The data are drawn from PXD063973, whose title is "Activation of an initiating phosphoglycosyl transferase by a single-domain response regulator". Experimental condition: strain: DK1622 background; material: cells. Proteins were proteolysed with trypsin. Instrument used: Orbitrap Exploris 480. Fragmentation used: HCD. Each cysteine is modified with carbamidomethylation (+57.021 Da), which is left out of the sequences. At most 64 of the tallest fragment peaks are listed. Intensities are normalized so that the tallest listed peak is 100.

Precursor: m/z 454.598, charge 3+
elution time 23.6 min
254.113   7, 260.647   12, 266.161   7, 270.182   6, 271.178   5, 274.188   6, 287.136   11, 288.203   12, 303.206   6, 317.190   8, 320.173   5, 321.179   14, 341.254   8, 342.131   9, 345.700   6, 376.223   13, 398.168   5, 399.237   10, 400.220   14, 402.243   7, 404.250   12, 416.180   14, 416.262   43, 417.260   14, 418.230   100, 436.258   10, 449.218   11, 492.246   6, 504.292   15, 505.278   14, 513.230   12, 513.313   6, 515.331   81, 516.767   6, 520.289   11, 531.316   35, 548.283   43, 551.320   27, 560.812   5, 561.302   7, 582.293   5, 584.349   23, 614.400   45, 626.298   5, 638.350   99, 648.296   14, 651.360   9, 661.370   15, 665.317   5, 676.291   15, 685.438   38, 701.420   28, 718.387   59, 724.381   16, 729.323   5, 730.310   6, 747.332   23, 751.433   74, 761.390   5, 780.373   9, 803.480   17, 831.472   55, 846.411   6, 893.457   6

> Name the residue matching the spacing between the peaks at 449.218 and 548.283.
Difference 99.065, in line with valine (V) (residue mass 99.068).

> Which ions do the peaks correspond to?
266.16 = y5(2+), 270.18 = int(VLG), 320.17 = b2, 321.18 = y3, 399.24 = y8-NH3(2+), 400.22 = y4-H2O, 418.23 = y4, 449.22 = b3, 520.29 = a4, 531.32 = y5, 548.28 = b4, 661.37 = b5, 701.42 = y7, 718.39 = b6, 803.48 = a7, 831.47 = b7

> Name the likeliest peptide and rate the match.
- YREVLGILPSSK [0.99]
Likely also present: TGQEPYAVVQLR/3 at m/z 454.25, with 287.14 = b3, 288.20 = y2, 416.18 = b4, 416.26 = y3, 513.23 = b5, 515.33 = y4, 614.40 = y5, 676.29 = b6, 685.44 = y6, 747.33 = b7